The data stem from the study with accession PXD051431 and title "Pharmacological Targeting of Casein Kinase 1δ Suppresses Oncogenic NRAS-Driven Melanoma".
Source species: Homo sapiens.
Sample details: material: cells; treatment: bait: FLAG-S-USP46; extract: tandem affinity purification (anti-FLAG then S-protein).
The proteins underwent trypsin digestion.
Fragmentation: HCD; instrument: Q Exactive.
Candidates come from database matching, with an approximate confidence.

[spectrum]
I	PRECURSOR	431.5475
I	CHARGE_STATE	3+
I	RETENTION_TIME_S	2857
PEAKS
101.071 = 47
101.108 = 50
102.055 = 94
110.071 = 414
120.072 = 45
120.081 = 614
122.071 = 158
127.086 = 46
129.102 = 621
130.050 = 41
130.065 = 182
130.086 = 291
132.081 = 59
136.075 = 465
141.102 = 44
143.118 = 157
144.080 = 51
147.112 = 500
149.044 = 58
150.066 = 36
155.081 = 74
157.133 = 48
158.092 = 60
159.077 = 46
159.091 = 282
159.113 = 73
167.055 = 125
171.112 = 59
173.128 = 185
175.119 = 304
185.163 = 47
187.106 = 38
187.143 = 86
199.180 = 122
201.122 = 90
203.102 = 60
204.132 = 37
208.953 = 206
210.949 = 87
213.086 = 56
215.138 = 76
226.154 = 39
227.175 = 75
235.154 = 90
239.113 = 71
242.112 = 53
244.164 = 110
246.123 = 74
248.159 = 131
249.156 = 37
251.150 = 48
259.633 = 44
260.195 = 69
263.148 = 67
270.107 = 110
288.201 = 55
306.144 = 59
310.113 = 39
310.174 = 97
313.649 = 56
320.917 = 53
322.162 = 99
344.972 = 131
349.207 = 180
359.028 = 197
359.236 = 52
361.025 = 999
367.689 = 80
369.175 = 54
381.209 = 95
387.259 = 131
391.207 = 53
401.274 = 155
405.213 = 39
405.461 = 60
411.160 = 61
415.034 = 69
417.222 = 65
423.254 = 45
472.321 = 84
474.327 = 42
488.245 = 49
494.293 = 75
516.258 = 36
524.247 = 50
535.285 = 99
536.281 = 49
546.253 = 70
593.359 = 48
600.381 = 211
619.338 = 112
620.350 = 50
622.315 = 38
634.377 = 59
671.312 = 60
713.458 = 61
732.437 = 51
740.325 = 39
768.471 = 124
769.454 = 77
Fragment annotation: 147.112 -> y1 | 248.159 -> y2 | 349.207 -> y3 | 535.285 -> y4 | 622.315 -> y5 | 215.138 -> b2 | 524.247 -> b5 | 671.312 -> b6 | 129.102 -> y1-H2O | 130.086 -> y1-NH3 | 259.633 -> y4-NH3^2+ | 391.207 -> b4-H2O | 187.143 -> a2 | 310.113 -> HGD internal | 411.160 -> THGD internal | 101.108 -> Imm-K | 110.071 -> Imm-H | 120.081 -> Imm-F | 159.091 -> Imm-W
Top candidate: LTHGDFSWTTK
Conf.: secure, 99%
Not ruled out: none close
Molecular formula: C59H85N15O18; Monoisotopic mass: 1291.6197 Da; Mass error: +0.7 ppm; Share of listed intensity explained: 32%; Taxon: Homo sapiens; Neutral mass: 1291.621 Da; Order not fixed by the main ion series: L1-T2, H3-D5